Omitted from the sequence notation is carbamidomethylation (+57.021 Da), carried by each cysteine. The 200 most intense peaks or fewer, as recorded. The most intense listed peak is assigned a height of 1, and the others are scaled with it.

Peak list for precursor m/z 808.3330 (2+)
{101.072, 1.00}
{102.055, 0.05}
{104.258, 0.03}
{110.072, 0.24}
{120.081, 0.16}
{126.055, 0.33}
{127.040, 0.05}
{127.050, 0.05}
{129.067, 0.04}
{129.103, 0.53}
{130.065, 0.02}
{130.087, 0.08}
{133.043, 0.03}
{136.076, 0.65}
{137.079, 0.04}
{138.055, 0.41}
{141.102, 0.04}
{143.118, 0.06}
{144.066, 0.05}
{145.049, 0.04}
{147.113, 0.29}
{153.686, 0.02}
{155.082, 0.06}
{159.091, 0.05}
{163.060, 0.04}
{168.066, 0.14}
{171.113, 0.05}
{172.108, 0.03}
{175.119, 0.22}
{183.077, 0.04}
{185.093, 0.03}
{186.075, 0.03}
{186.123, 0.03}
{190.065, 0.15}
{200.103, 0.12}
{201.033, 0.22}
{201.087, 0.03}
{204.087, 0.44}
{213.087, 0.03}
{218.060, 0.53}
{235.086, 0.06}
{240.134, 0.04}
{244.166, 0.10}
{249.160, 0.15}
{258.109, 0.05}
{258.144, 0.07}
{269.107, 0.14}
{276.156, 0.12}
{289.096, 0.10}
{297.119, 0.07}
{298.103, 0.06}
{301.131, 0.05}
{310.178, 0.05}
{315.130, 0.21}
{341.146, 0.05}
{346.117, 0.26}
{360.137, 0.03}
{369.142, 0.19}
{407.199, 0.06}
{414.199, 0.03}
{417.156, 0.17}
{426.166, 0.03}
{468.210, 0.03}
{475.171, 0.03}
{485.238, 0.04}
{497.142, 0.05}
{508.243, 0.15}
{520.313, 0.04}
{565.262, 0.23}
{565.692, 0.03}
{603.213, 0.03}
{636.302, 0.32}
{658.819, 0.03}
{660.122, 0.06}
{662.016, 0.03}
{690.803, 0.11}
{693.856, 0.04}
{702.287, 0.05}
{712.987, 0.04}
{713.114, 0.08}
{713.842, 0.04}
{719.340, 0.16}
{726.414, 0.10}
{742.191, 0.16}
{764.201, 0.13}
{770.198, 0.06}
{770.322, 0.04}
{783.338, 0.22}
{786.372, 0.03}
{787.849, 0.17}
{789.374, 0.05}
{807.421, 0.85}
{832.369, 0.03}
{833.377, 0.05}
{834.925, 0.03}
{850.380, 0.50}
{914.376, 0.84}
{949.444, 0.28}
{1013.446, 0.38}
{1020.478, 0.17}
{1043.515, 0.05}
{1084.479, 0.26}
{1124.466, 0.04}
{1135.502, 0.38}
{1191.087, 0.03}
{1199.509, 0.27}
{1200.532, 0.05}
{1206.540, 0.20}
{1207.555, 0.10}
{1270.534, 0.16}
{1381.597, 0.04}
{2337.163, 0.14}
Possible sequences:
  GCQADAVMM[+15.9949]AGTMEK - 0.99
Calculated mass: 1614.6510 Da
Precursor error: +0.3 ppm
Explained intensity: 50%
Species: Trypanosoma brucei
Neutral mass: 1614.651 Da
Fragment matches:
147.113 y1
276.156 y2
407.199 y3
508.243 y4
565.262 y5
636.302 y6
783.338 y7
914.376 y8
1013.446 y9
1084.479 y10
1199.509 y11
1270.534 y12
218.060 b2
346.117 b3
417.156 b4
603.213 b6
702.287 b7
129.103 y1-H2O
130.087 y1-NH3
258.144 y2-H2O
719.340 y7-CH4SO
850.380 y8-CH4SO
949.444 y9-CH4SO
1020.478 y10-CH4SO
1206.540 y12-CH4SO
690.803 y13-H2O^2
190.065 a2
258.109 int(ADA)
315.130 int(QAD)
101.072 imm Q
102.055 imm E
133.043 imm C(cam)

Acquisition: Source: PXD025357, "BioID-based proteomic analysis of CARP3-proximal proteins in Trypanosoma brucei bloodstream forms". The sample was taken from Trypanosoma brucei. Recorded for this sample: material: cells; time: bloodstream form. Proteolysis was carried out with trypsin. For these measurements the instrument was Q Exactive. Multiply charged fragments may be listed at their singly charged m/z, since the data were charge-deconvoluted.